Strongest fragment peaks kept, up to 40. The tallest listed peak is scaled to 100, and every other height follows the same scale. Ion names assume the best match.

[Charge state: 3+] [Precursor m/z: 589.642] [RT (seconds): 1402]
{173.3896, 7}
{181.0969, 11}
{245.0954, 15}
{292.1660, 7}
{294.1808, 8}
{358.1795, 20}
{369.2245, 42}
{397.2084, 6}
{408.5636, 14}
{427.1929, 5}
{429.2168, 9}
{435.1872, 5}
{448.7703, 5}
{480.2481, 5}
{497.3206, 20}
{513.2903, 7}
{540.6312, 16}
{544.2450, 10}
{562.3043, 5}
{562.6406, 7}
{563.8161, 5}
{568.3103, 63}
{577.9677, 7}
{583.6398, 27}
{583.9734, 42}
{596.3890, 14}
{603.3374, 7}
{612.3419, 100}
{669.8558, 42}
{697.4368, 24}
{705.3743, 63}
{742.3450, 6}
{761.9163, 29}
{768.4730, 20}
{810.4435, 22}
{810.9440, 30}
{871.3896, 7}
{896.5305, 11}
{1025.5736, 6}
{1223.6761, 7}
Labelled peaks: 181.0969 b(2)-CH4SO, 245.0954 b(2), 294.1808 b(3)-CH4SO, 358.1795 b(3), 369.2245 y(3), 397.2084 internal-PLAD, 429.2168 b(4), 448.7703 y(8)(2+), 480.2481 b(5)-CH4SO, 497.3206 y(4), 513.2903 y(9)(2+), 540.6312 y(15)(3+), 544.2450 b(5), 563.8161 y(10)(2+), 568.3103 precursor-CH4SO(3+), 583.6398 precursor-H2O(3+), 583.9734 precursor-NH3(3+), 596.3890 y(5), 603.3374 y(11)-H2O(2+), 612.3419 y(11)(2+), 669.8558 y(12)(2+), 697.4368 y(6), 705.3743 y(13)(2+), 742.3450 b(7), 761.9163 y(14)(2+), 768.4730 y(7), 810.4435 y(15)(2+), 810.9440 y(15)(2+) isotope, 871.3896 b(8), 896.5305 y(8), 1025.5736 y(9), 1223.6761 y(11)
Candidates, best first:
  M[+15.9949]PLADPTEQATVKPPR: 99%
Molecular formula: C76H127N21O25S
Intensity explained: 92%
From protein: Menaquinol-cytochrome c reductase cytochrome c subunit (qcrC, A0A0D8FWD7)
Location: 122-137
Order taken from the database: P14-R16

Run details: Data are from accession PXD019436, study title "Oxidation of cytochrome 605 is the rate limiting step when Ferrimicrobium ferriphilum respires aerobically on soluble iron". The sample material stems from Ferrimicrobium acidiphilum DSM 19497. Conditions of this sample: run type: fraction series; strain: DSM 19497; material: cells; fraction: basic reverse phase fraction 06. Digestion: trypsin. Instrument and fragmentation method: Orbitrap Fusion, HCD.